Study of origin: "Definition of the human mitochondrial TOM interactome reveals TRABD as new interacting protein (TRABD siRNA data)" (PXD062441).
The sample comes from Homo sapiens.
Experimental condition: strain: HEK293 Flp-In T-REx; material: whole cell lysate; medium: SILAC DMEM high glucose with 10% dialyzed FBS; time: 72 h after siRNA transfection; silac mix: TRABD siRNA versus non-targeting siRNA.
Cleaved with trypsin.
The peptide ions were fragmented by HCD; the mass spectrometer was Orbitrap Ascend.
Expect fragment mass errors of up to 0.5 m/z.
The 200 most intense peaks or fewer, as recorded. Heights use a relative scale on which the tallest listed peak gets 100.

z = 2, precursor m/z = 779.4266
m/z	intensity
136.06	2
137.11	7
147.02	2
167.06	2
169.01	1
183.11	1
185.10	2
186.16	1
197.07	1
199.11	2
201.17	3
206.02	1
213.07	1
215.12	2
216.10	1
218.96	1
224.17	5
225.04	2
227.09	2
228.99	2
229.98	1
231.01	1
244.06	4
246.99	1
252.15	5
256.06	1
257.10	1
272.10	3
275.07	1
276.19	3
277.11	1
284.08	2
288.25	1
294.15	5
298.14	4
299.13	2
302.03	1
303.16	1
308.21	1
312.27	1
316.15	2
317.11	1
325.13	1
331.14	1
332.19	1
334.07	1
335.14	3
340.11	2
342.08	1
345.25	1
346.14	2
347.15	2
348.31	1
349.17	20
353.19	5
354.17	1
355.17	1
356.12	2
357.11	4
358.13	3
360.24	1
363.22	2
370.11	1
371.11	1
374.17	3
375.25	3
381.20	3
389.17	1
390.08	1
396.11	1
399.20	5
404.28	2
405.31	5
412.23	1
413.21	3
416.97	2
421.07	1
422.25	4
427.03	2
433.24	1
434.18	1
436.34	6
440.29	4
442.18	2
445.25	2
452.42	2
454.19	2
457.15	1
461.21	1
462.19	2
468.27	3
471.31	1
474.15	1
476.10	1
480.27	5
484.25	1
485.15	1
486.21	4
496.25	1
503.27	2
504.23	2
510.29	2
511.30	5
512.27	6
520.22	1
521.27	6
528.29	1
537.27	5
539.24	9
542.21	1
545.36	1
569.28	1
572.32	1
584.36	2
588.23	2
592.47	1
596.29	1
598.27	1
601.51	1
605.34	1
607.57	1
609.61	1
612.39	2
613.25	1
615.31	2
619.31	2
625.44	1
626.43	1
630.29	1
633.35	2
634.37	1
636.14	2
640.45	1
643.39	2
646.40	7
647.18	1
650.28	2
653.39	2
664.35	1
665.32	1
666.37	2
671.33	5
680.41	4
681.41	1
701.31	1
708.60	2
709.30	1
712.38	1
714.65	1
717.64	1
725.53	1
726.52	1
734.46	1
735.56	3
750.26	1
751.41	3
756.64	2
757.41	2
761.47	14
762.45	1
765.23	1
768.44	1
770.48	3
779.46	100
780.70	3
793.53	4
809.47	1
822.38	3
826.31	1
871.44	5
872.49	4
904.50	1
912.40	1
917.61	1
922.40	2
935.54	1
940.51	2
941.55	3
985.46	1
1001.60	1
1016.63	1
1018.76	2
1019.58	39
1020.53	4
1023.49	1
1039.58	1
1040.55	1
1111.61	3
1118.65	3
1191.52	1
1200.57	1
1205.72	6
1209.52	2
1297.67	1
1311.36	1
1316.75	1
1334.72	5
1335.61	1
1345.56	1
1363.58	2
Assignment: SK(+8)ESVPEFPLSPPK(+8) (0.99)
PTMs: a heavy SILAC label on K2 and a heavy SILAC label on K14 | Precursor error: -2.2 ppm | Matched intensity: 27% | Backbone bonds with an ion: 9 of 13 | Protein: Stathmin (STMN1, P16949) | Protein positions: 28-41
Annotation: [(252.15, "y2"), (349.17, "y3"), (436.34, "y4"), (646.40, "y6"), (793.53, "y7"), (1019.58, "y9"), (1118.65, "y10"), (1205.72, "y11"), (1334.72, "y12"), (224.17, "b2"), (353.19, "b3"), (440.29, "b4"), (539.24, "b5"), (912.40, "b8"), (137.11, "y1-18"), (904.50, "y8-18"), (1001.60, "y9-18"), (1316.75, "y12-18"), (335.14, "b3-18"), (422.25, "b4-18"), (521.27, "b5-18"), (619.31, "b6-17"), (412.23, "a4"), (511.30, "a5"), (770.48, "p-18^2"), (354.17, "b3 isotope"), (1020.53, "y9 isotope"), (1335.61, "y12 isotope")]